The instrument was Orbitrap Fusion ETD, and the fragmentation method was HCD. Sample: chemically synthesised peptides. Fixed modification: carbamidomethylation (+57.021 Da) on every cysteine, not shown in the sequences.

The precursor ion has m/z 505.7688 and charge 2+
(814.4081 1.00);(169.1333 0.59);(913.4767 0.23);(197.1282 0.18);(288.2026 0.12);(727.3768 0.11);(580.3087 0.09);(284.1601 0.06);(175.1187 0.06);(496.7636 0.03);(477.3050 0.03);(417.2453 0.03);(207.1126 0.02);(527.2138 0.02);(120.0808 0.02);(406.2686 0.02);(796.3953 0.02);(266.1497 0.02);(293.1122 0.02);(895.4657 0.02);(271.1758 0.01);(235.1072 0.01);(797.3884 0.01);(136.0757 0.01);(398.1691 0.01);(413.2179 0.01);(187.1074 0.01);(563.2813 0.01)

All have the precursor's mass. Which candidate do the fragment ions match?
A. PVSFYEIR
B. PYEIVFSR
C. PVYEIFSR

A.

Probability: 99%
Interpreted peaks: y6 (814.4081) | a2 (169.1333) | y7 (913.4767) | b2 (197.1282) | y2 (288.2026) | y5 (727.3768) | y4 (580.3087) | b3 (284.1601) | y1 (175.1187) | p-H2O^2+ (496.7636) | y3 (417.2453) | int. SF-CO (207.1126) | int. SFYE (527.2138) | F immonium (120.0808) | y6-H2O (796.3953) | b3-H2O (266.1497) | int. YE (293.1122) | y7-H2O (895.4657) | y2-NH3 (271.1758) | int. SF (235.1072) | y6-NH3 (797.3884) | Y immonium (136.0757) | int. SFY (398.1691) | b4-H2O (413.2179) | int. VS (187.1074) | y4-NH3 (563.2813)